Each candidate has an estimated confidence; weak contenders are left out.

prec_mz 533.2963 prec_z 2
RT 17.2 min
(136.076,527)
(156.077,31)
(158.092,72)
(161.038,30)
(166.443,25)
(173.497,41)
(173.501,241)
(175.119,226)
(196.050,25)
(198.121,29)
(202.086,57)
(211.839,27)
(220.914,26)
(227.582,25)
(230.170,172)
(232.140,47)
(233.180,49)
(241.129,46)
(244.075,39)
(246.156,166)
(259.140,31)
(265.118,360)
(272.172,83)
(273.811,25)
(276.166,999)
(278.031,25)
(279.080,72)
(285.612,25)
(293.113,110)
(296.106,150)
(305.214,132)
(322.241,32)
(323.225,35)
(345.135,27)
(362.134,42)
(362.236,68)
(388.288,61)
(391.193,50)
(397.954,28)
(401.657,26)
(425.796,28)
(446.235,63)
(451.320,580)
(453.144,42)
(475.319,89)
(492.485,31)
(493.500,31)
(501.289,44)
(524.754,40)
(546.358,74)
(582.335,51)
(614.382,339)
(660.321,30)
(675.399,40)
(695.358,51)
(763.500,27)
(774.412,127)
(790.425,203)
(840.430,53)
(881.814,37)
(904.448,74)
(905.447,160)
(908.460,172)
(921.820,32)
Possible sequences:
  [TMTpro]-GLAEDTR (highly likely, 95%)
Mods: a TMTpro tag on the N-terminus | Precursor error: -0.6 ppm | Bond coverage: 6 of 6 | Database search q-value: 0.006 | Protein's organism: Rattus norvegicus | Measured neutral mass: 1064.578 Da | Order not shown by the fragments: none
Interpreted peaks: 276.166 -> y2, 175.119 -> y1, 790.425 -> b5, 305.214 -> cleaved tag, 475.319 -> b2, 546.358 -> b3, 158.092 -> y1-NH3, 362.236 -> b1, 391.193 -> y3, 675.399 -> b4, 259.140 -> y2-NH3

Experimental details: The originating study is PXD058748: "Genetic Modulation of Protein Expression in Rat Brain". Origin (species): Rattus norvegicus. Conditions of this sample: material: whole brain. Digestion: trypsin. The instrument in this experiment was Orbitrap Fusion; ions were fragmented by HCD.